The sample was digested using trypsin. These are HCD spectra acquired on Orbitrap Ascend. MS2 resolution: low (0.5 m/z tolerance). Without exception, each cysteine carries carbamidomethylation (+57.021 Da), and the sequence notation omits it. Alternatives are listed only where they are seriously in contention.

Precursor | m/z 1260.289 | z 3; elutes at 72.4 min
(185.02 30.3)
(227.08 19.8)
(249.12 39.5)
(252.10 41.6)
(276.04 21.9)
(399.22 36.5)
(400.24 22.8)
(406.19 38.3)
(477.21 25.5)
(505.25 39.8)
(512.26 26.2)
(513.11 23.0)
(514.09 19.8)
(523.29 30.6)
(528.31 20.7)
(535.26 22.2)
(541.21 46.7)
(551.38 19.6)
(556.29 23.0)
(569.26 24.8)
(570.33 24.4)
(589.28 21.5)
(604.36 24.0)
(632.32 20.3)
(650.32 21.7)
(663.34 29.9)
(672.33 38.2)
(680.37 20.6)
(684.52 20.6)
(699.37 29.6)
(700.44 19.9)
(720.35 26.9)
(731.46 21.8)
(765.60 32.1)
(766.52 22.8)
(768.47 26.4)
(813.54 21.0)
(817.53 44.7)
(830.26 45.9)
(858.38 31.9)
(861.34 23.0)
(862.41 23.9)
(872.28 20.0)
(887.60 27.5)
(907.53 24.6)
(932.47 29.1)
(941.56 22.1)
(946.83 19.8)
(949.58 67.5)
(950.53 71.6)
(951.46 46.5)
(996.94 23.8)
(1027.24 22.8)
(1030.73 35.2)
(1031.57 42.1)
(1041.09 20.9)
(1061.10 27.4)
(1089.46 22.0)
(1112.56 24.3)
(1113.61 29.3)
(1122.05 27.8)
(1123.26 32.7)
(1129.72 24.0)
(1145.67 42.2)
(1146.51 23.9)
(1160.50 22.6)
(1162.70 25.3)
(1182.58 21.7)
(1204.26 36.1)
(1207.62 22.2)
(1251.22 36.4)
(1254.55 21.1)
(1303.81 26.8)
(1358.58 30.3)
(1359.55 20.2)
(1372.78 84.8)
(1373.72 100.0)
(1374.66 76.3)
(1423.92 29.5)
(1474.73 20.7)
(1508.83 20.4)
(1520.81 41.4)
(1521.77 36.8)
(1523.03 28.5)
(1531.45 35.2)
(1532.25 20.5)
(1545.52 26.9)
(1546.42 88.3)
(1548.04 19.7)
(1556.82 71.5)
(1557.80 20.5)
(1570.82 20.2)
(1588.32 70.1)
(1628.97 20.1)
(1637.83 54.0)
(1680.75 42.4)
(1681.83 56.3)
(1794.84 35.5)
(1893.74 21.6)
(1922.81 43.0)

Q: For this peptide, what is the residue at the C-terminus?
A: R (arginine).

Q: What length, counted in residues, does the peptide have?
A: Length: 32 residues.

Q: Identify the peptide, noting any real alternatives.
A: YLEVVLNTLQQASQAQVDK[+8.0142]SDYDMVDYLNELR[+10.0083]
Assignment confidence: very high, 99%
Not ruled out: nothing close

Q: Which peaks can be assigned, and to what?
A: b12+ = 1372.78 | y27++ = 1588.32 | y28++ = 1637.83 | y4+ = 541.21 | y6+ = 817.53 | y8+ = 1031.57 | b4+ = 505.25 | a2+ = 249.12 | b3+ = 406.19 | y20++ = 1204.26 | y4-H2O+ or b9++ = 523.29 | y1+ = 185.02 | b6-H2O+ = 699.37 | y7+ = 932.47 | y17++ = 1061.10 | y22++ = 1303.81 | y9+ = 1162.70 | b20++ = 1112.56 | b5+ = 604.36 | y16++ = 996.94 | y19++ = 1160.50 | y18+++ = 731.46 | precursor-H2O+++ = 1254.55 | b7-H2O+ = 813.54 | y25++ = 1474.73 | b14-NH3+ = 1570.82 | y28-H2O++ = 1628.97

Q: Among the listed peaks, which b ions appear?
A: b3, b4, b5, b12 and b20.